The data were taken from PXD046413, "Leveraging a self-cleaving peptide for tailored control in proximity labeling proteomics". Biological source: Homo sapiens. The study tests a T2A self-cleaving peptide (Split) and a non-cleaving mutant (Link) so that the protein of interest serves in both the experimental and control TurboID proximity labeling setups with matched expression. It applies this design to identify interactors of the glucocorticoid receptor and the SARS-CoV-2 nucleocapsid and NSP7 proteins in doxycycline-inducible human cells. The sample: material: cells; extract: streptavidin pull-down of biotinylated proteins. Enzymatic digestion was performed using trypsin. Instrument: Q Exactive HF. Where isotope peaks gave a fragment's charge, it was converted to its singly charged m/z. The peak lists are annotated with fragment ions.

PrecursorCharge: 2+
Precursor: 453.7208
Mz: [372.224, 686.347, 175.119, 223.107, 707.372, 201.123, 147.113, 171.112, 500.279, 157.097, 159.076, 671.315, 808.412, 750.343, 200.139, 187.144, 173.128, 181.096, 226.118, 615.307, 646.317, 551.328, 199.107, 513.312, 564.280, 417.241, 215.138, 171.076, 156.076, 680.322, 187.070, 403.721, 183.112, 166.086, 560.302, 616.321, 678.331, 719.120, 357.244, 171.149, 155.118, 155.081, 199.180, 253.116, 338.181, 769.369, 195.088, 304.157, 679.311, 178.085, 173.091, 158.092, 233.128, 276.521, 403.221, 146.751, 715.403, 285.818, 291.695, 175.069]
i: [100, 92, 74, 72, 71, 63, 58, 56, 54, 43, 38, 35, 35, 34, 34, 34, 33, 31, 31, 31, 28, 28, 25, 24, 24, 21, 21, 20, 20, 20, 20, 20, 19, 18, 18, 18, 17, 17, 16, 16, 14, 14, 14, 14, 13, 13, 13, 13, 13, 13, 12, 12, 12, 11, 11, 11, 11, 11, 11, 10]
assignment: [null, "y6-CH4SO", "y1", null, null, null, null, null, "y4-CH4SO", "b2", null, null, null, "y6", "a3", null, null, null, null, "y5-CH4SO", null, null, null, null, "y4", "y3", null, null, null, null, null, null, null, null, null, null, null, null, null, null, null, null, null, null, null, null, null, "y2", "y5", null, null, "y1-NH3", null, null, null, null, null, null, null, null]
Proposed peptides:
- GVADM[Oxidation]LER	0.99
Modified residues: oxidation on M5
Chemical formula: C36H63N11O14S
Protein: Integrator complex subunit 14 (INTS14, Q96SY0)
Observed mass: 905.427 Da
Order not shown by the fragments: G1-V2